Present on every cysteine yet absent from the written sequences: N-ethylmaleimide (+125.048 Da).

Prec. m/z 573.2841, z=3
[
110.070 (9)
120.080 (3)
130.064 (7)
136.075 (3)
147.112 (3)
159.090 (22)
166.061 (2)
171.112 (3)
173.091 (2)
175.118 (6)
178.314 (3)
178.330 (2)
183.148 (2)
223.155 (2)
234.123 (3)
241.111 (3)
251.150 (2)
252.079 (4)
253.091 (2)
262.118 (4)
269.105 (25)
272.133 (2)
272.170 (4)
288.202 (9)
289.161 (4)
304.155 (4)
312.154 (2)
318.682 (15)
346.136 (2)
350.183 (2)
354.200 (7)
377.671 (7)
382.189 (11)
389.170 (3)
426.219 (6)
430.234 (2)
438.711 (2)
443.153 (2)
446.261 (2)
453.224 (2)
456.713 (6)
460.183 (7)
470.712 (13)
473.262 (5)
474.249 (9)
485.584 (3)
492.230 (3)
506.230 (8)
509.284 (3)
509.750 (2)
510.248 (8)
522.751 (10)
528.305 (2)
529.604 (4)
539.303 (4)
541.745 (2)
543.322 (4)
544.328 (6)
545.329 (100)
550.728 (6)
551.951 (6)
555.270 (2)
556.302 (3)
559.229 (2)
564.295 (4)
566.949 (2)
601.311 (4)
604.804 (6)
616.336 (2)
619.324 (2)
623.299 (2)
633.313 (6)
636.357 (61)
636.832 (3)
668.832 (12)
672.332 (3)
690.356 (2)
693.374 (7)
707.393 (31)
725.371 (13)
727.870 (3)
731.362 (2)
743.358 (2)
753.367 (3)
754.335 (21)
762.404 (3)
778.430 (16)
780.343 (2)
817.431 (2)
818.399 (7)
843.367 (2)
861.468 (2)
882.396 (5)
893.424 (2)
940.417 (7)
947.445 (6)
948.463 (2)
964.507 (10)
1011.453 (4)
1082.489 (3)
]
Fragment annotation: 175.118 -> y1, 289.161 -> y2, 426.219 -> y3, 539.303 -> y4, 636.357 -> y5, 318.682 -> y5^2+, 707.393 -> y6, 354.200 -> y6^2+, 778.430 -> y7, 964.507 -> y8, 604.804 -> y10^2+, 633.313 -> y11^2+, 668.832 -> y12^2+, 725.371 -> y13^2+, 529.604 -> y14^3+, 269.105 -> b2, 382.189 -> b3, 453.224 -> b4, 510.248 -> b5, 304.155 -> b6^2+, 754.335 -> b7, 377.671 -> b7^2+, 940.417 -> b8, 470.712 -> b8^2+, 1011.453 -> b9, 506.230 -> b9^2+, 1082.489 -> b10, 541.745 -> b10^2+, 272.133 -> y2-17, 619.324 -> y5-17, 474.249 -> y8-17^2+, 601.311 -> y11-64^2+, 636.832 -> y12-64^2+, 693.374 -> y13-64^2+, 241.111 -> a2, 551.951 -> precursor-64^3+, 223.155 -> internal HI-28, 251.150 -> internal HI, 110.070 -> immonium H, 159.090 -> immonium W
Proposed sequence: MHIAGPM[Oxidation]WAAPIHNR
Reliability: secure
Other possibilities: none
Modifications: oxidation on M7
Theoretical neutral mass: 1716.8341 Da
Precursor error: -2.1 ppm
Intensity explained: 57%
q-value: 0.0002

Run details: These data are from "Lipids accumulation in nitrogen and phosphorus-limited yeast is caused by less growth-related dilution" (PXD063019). The study's record names Yarrowia lipolytica and Rhodotorula toruloides. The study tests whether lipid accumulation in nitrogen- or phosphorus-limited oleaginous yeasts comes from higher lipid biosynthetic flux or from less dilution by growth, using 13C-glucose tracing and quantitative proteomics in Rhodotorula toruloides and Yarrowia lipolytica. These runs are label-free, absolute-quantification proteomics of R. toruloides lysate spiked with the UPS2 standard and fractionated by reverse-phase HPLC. Experimental condition: strain: IFO0880; material: cells; method: label-free data-dependent acquisition, Orbitrap Fusion Lumos. Protease used: trypsin. Fragmentation method: HCD.